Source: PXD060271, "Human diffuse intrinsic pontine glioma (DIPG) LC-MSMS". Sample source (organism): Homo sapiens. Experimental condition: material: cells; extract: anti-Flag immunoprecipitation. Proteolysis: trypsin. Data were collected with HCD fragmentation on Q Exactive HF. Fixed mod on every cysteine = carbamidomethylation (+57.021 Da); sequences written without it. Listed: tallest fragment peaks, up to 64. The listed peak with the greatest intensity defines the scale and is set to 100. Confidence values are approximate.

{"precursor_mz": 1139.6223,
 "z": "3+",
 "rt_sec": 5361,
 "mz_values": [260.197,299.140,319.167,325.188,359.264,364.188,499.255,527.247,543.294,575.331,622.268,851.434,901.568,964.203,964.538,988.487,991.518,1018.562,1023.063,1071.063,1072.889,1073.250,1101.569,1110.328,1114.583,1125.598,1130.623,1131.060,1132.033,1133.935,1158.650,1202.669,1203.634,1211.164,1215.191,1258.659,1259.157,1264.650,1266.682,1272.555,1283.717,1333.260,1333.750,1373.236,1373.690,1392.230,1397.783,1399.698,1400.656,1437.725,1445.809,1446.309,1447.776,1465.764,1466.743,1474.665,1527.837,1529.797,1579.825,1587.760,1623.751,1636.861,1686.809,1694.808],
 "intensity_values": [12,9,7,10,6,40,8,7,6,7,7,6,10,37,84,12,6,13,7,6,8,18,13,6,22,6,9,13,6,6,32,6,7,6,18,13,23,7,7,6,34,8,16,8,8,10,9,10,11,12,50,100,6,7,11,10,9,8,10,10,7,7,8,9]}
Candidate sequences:
#1 TVYYPQVHLGTISGAGMVRPTSVTPGLFQVLK | 0.90
Chemical formula: C157H250N40O43S
Theoretical neutral mass: 3415.8326 Da
Precursor error: +3.6 ppm
Matched intensity: 51%
Bonds covered: 12 of 31
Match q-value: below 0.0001
Protein's organism: Homo sapiens
Precursor neutral mass: 3415.845 Da
Order taken from the database: T1-Y3, P5-Q6, G10-I12, S13-T24, P25-L27, L31-K32
Ion assignments:
mz,ion
260.197,y2 +LK
359.264,y3 +V
901.568,y8
1023.063,y20^2+
1158.650,y23^2+ +GTI
1215.191,y24^2+ +L
1283.717,y25^2+ +H
1333.260,y26^2+ +V
1445.809,y28^2+ +PQ
1018.562,y29^3+ +Y
364.188,b3 +TVY
527.247,b4 +Y
851.434,b7 +PQV
988.487,b8 +H
1101.569,b9 +L
1258.659,b24^2+
1392.230,b27^2+ +PGL
1465.764,b28^2+ +F
1529.797,b29^2+ +Q
499.255,a4
1133.935,prec-17^3+
325.188,internal PQV
543.294,internal PGLFQ
575.331,internal PQVHL
1259.157,b24^2+ isotope
1446.309,y28^2+ isotope